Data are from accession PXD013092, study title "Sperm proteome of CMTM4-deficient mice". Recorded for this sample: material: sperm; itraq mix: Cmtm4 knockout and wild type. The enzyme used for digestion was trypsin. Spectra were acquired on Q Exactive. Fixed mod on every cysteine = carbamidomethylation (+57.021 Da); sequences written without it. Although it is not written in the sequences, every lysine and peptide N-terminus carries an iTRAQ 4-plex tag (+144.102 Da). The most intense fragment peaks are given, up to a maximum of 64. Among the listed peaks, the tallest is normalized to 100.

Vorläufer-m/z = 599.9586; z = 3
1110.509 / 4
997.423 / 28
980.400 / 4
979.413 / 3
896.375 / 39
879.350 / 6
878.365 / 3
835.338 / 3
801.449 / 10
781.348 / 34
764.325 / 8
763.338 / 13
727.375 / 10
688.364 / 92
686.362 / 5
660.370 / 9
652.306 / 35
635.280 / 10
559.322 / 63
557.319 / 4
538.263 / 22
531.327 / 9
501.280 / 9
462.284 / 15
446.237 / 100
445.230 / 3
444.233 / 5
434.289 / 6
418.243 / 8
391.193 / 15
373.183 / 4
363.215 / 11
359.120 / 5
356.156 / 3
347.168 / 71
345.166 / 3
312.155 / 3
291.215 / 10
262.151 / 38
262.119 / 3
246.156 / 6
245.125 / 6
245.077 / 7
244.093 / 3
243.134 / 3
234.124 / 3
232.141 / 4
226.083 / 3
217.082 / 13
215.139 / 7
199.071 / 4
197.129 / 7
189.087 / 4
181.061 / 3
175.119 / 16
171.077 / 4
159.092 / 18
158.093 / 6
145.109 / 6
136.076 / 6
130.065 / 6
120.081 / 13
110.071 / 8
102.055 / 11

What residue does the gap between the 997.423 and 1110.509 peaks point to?
Gap 113.086: leucine or isoleucine (L/I), residue mass 113.084.

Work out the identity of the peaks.
175.12 y1
262.15 y2
391.19 y3
538.26 y4
652.31 y5
781.35 y6
896.38 y7
997.42 y8
1110.51 y9
232.14 b1
347.17 b2
446.24 b3
559.32 b4
688.36 b5
801.45 b6
158.09 y1-17
245.13 y2-17
373.18 y3-18
635.28 y5-17
763.34 y6-18
764.33 y6-17
878.37 y7-18
879.35 y7-17
979.41 y8-18
980.40 y8-17
418.24 a3
531.33 a4
660.37 a5
189.09 TD-28 internal
197.13 LT-18 internal
199.07 TD-18 internal
215.14 LT internal
217.08 TD internal
226.08 EN-18 internal
234.12 NF-28 internal
243.13 LE internal
244.09 EN internal
245.08 DE internal
262.12 NF internal
359.12 DEN internal
102.06 Imm-E
120.08 Imm-F
145.11 whole tag

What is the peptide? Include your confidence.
{"SDVLELTDENFESR": "confident, 99%"}

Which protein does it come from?
Protein disulfide-isomerase A3 (Pdia3, P27773), residues 25 to 38.

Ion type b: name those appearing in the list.
b1, b2, b3, b4, b5 and b6.

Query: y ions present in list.
y1, y2, y3, y4, y5, y6, y7, y8 and y9.

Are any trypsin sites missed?
No.